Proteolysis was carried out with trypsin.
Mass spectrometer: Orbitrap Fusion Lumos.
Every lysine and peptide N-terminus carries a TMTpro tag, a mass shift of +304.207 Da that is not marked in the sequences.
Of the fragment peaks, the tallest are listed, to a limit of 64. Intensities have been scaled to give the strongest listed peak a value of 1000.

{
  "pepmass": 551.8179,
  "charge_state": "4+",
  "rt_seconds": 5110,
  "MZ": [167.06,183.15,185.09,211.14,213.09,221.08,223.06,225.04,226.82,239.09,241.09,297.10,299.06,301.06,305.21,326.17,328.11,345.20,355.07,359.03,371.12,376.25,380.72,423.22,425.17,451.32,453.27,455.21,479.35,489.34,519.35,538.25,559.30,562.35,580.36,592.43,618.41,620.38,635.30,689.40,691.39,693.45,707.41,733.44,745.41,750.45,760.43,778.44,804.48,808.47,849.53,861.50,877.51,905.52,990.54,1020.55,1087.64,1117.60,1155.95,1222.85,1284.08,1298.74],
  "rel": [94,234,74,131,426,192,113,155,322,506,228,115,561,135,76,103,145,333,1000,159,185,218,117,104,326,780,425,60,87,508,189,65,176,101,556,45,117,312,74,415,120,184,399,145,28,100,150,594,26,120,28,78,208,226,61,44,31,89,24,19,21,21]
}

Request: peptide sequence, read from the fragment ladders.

In neutral form, the 4+ precursor at m/z 551.8179 has a mass of 2203.242 Da.

y ions: C-terminus first, starting mass water plus a proton (19.018):
y1 451.32: +432.30 = K(+304.21)
y2 580.36: +129.04 = E
y3 693.45: +113.09 = L/I
y4 808.47: +115.02 = D
y5 905.52: +97.05 = P
y6 1020.55: +115.03 = D
y7 1117.60: +97.05 = P
From: last y ion; to: whole peptide (MH+); difference: 1086.65 = residues left unassigned

b series | from N-terminus | start H+ (1.007):
b1 376.25: +375.24 = A with the terminal +304.21
b2 489.34: +113.09 = L/I
b3 620.38: +131.04 = M
b4 707.41: +87.03 = S
b5 778.44: +71.03 = A
b6 877.51: +99.07 = V
b8 1087.64: +210.13 = a gap, perhaps L/I + P

The steps fix ALMSAV[210.13 Da]PDPDLEK, where a mass stands for residues that they leave open. Any L could be I.

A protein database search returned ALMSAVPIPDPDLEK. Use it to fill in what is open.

210.13 Da is PI, whose residues add up to 210.137.
Whole peptide: calculated 2203.242 Da, measured 2203.242.

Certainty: 0.99
Peak assignments: 183.15 [internal PI-CO], 185.09 [internal PD-CO], 211.14 [internal PI], 213.09 [internal PD], 305.21 [tag ion], 326.17 [internal IPD], 328.11 [internal DPD], 376.25 [b_1], 423.22 [internal PIPD], 425.17 [internal PDPD], 451.32 [y_1], 453.27 [y_5 2+], 455.21 [internal PDLE], 489.34 [b_2], 538.25 [internal PDPDL], 559.30 [y_7 2+], 562.35 [y_2-H2O], 580.36 [y_2], 620.38 [b_3], 635.30 [internal PIPDPD], 689.40 [b_4-H2O], 693.45 [y_3], 707.41 [b_4], 750.45 [a_5], 760.43 [b_5-H2O], 778.44 [b_5], 808.47 [y_4], 877.51 [b_6], 905.52 [y_5], 1020.55 [y_6], 1087.64 [b_8], 1117.60 [y_7]